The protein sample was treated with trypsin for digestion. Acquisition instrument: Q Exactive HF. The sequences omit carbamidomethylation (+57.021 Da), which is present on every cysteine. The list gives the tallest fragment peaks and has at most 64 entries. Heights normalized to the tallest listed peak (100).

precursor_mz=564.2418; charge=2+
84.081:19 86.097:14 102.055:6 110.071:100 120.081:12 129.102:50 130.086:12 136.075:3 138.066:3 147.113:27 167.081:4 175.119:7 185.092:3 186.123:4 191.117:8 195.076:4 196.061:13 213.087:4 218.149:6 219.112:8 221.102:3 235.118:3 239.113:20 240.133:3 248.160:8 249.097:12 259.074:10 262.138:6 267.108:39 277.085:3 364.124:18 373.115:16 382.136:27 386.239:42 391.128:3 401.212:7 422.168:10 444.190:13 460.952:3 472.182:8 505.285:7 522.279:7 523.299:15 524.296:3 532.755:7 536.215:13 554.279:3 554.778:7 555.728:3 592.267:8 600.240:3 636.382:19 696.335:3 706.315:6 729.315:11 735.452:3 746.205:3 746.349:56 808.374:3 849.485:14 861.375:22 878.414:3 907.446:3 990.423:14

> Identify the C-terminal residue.
Lysine, written K.

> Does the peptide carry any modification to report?
None to report.

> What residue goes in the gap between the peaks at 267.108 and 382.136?
With a residue mass of 115.027, aspartate (D) matches the gap of 115.028.

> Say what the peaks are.
147.113 y1 +K | 262.138 y2 +D | 422.168 y3 +C | 536.215 y4 +N | 746.349 y6 +PL | 861.375 y7 +D | 990.423 y8 +E | 267.108 b2 +HE | 382.136 b3 +D | 592.267 b5 +PL | 706.315 b6 +N | 129.102 y1-H2O | 130.086 y1-NH3 | 729.315 y6-NH3 | 249.097 b2-H2O | 364.124 b3-H2O | 239.113 a2 | 555.728 p-NH3++ | 185.092 int. DP-CO | 213.087 int. DP | 600.240 int. PLNCD | 84.081 immonium K-NH3 | 86.097 immonium L/I | 102.055 immonium E | 110.071 immonium H

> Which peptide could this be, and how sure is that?
HEDPLNCDK, very high
Probable second peptide in the scan: EM[+15.9949]NVIHPAAK (2+, m/z 563.29): 218.149 y2 | 277.085 b2 | 386.239 y4 | 391.128 b3 | 523.299 y5 | 636.382 y6 | 735.452 y7